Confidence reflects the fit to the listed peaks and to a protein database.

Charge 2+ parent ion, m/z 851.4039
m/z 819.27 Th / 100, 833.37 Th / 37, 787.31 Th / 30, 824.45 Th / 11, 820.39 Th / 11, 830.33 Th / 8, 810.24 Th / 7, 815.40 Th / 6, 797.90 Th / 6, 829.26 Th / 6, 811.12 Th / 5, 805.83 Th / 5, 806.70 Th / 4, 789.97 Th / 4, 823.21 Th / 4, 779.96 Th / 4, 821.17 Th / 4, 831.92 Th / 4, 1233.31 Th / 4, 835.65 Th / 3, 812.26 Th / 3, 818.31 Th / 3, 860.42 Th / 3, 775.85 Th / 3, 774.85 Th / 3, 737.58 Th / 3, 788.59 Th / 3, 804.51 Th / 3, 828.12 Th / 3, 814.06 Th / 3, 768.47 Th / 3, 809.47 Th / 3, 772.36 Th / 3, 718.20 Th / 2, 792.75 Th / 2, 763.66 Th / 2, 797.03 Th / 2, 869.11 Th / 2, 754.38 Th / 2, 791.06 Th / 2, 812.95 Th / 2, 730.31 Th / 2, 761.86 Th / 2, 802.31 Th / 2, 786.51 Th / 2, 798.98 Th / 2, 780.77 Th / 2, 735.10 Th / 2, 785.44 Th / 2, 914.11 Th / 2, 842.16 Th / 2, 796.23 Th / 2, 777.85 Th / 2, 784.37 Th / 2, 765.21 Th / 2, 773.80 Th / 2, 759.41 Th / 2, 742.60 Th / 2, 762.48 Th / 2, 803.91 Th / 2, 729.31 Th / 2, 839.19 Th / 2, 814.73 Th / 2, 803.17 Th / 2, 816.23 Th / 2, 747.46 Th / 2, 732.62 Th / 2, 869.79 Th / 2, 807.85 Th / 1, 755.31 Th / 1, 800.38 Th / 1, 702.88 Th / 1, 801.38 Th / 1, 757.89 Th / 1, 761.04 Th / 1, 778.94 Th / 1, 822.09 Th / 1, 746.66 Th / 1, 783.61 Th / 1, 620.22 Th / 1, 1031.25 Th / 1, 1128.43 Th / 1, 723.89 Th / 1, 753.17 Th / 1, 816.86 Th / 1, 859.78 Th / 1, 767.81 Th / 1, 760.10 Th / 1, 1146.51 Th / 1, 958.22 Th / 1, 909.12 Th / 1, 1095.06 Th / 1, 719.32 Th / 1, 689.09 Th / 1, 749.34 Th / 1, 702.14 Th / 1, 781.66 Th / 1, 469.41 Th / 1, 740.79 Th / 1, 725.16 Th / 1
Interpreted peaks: no assignments
Candidates: {"[+229.1629]-TSVTTSPQSDM[+15.9949]M[+15.9949]R": "90%"}
Mods: a TMT 6/10/11-plex tag on the N-terminus, oxidation on M11 and oxidation on M12
Chemical formula: C64[13C]4H117N18[15N]O27S2
Mass error: +1.2 ppm
Source protein: Germinal-center associated nuclear protein (MCM3AP, O60318)
Position in protein: 1921-1933
Organism: Homo sapiens
Order not fixed by the main ion series: T1-R13

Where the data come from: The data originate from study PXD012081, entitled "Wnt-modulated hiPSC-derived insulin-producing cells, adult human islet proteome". Organism: Homo sapiens. Sample details: run type: fraction series; material: hiPSC-derived pancreatic endocrine cells and adult pancreatic islets (mixed in TMT pool); extract: basic pH reversed-phase peptide fraction. The peptides come from proteins digested with trypsin. For these measurements the instrument was Orbitrap Fusion and fragmentation was done by CID. Fragment m/z values are accurate only to about 0.5.